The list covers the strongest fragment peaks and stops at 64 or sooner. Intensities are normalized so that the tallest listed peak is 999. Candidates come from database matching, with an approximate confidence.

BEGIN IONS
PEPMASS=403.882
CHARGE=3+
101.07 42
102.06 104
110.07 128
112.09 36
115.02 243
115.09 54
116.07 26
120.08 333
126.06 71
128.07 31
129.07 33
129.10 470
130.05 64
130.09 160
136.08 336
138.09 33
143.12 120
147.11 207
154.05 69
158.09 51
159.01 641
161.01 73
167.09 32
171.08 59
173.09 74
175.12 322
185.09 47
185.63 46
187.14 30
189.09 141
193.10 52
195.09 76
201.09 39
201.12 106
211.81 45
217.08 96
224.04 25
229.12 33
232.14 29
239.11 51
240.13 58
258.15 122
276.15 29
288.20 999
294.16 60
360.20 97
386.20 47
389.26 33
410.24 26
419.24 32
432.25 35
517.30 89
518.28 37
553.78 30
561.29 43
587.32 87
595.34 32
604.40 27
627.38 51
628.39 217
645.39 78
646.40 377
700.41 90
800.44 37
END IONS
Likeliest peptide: SEVGHLNIGAGR - 0.85
Modified residues: none
Molecular formula: C50H84N18O17
Calculated mass: 1208.6262 Da
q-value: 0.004
Organism: Bacillus subtilis
Observed mass: 1208.624 Da
Termini: one end was not made by the enzyme
Order not fixed by the main ion series: S1-E2, V3-G4, N7-I8, G9-A10
Interpreted peaks:
ion	m/z
y1	175.12
y2	232.14
y4	360.20
y6	587.32
y7	700.41
y8 2+	419.24
b2	217.08
y1-NH3	158.09
a2	189.09
immonium E	102.06
immonium H	110.07
immonium R-NH3	112.09

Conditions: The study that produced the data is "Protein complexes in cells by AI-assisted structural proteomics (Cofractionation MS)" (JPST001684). Species: Bacillus subtilis subsp. subtilis str. 168. Recorded for this sample: strain: 168. enzyme=trypsin. Instrument used: Q Exactive.